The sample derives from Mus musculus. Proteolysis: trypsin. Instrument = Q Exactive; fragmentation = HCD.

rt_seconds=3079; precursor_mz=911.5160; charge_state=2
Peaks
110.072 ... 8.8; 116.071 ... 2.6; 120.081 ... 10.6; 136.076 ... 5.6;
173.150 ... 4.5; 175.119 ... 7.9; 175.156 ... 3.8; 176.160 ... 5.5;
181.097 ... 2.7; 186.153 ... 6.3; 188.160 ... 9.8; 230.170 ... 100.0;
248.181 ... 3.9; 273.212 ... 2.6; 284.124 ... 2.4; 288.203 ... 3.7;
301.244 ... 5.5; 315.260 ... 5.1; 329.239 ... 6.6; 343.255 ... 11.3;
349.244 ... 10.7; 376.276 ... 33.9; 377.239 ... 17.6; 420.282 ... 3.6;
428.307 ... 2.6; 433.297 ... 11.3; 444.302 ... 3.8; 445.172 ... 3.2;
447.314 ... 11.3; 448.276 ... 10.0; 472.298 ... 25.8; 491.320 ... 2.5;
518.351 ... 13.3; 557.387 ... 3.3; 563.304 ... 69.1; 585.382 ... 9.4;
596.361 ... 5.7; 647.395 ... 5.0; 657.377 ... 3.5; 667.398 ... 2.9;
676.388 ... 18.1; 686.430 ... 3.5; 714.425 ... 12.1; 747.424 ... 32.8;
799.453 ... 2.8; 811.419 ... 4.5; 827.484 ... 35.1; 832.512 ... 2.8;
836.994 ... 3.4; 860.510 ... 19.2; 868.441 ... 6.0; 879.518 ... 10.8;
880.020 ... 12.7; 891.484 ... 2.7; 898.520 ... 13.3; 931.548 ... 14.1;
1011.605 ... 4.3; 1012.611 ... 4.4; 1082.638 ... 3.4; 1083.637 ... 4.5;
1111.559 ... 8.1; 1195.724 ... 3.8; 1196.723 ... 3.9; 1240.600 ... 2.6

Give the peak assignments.
y1 at 376.276; y2 at 447.314; y3 at 518.351; y4 at 647.395; y6 at 891.484; b1 at 377.239; b2 at 448.276; b3 at 563.304; b4 at 676.388; b5 at 747.424; b6 at 860.510; b7 at 931.548; y6-CH4SO at 827.484; y7-CH4SO at 898.520; y8-CH4SO at 1011.605; y9-CH4SO at 1082.638; y10-CH4SO at 1195.724; a1 at 349.244; a2 at 420.282; a6 at 832.512; precursor-CH4SO^2 at 879.518; imm. F at 120.081; intact tag at 230.170; precursor-CH4SO^2 13C at 880.020; y8-CH4SO 13C at 1012.611; y9-CH4SO 13C at 1083.637; y10-CH4SO 13C at 1196.723

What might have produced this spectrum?
[TMT6plex]-FADIALAPM[Oxidation]EAAK[TMT6plex]
Est. probability: 90%
Other candidates: [TMT6plex]-FADIALAP[Oxidation]MEAAK[TMT6plex] (10%)

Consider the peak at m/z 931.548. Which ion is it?
The peak at m/z 931.548 is assigned to b7, which represents the first 7 residues (FADIALA), charge 1+.

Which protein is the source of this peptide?
Solute carrier family 25 member 3 (Slc25a3, Q8VEM8), residues 170 to 182.